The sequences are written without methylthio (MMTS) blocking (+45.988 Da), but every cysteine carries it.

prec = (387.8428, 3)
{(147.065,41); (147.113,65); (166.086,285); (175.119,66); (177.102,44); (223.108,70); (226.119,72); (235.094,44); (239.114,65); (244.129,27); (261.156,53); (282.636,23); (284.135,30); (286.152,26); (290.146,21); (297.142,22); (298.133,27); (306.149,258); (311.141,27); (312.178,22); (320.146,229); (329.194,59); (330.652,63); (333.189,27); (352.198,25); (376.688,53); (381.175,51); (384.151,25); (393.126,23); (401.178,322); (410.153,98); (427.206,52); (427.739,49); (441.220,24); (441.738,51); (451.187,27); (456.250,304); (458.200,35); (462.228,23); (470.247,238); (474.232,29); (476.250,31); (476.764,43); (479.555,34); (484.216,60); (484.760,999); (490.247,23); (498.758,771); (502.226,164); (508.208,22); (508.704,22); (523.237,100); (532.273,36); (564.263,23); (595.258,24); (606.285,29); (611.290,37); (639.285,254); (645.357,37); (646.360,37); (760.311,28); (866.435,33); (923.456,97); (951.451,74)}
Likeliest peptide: REDTHICNK (confidence 99%)
PTMs: only the fixed ones
Elemental formula: C45H76N16O16S2
Matched intensity: 29%
Bond coverage: 7 of 8
From protein: Sal-like protein 4 (Sall4, Q8BX22)
Species: Mus musculus
Precursor neutral mass: 1160.507 Da
Residues whose order the peaks leave open: R1-E2
Fragment annotation:
{(147.065,41) (none); (147.113,65) (y1); (166.086,285) (none); (175.119,66) (none); (177.102,44) (none); (223.108,70) (none); (226.119,72) (none); (235.094,44) (none); (239.114,65) (none); (244.129,27) (y2-17); (261.156,53) (y2); (282.636,23) (none); (284.135,30) (none); (286.152,26) (b2); (290.146,21) (none); (297.142,22) (none); (298.133,27) (none); (306.149,258) (none); (311.141,27) (b5-18^2); (312.178,22) (none); (320.146,229) (b5^2); (329.194,59) (none); (330.652,63) (y5^2); (333.189,27) (none); (352.198,25) (internal THI); (376.688,53) (b6^2); (381.175,51) (y6^2); (384.151,25) (b3-17); (393.126,23) (y3-17); (401.178,322) (b3); (410.153,98) (y3); (427.206,52) (none); (427.739,49) (none); (441.220,24) (none); (441.738,51) (none); (451.187,27) (b7^2); (456.250,304) (none); (458.200,35) (none); (462.228,23) (none); (470.247,238) (none); (474.232,29) (a4); (476.250,31) (none); (476.764,43) (none); (479.555,34) (none); (484.216,60) (b4-18); (484.760,999) (none); (490.247,23) (none); (498.758,771) (none); (502.226,164) (b4); (508.208,22) (b8^2); (508.704,22) (none); (523.237,100) (y4); (532.273,36) (none); (564.263,23) (none); (595.258,24) (none); (606.285,29) (none); (611.290,37) (a5); (639.285,254) (b5); (645.357,37) (none); (646.360,37) (none); (760.311,28) (none); (866.435,33) (none); (923.456,97) (none); (951.451,74) (none)}

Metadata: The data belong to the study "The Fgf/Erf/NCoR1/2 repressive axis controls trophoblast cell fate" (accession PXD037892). Sampled organism(s): Mus musculus. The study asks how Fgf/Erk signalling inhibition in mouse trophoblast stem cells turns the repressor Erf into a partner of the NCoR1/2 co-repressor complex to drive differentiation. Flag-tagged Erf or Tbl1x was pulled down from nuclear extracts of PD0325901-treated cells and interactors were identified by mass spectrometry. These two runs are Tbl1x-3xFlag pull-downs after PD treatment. Recorded for this sample: strain: TSGFP trophoblast stem cell line; material: trophoblast stem cells; genotype: Tbl1x-3xFlag overexpression; treatment: PD0325901; dose: 3 µM; extract: anti-FLAG co-immunoprecipitation of nuclear extract, on-bead digest; method: Orbitrap Fusion Lumos. The sample was digested using trypsin. Precursors were fragmented using HCD.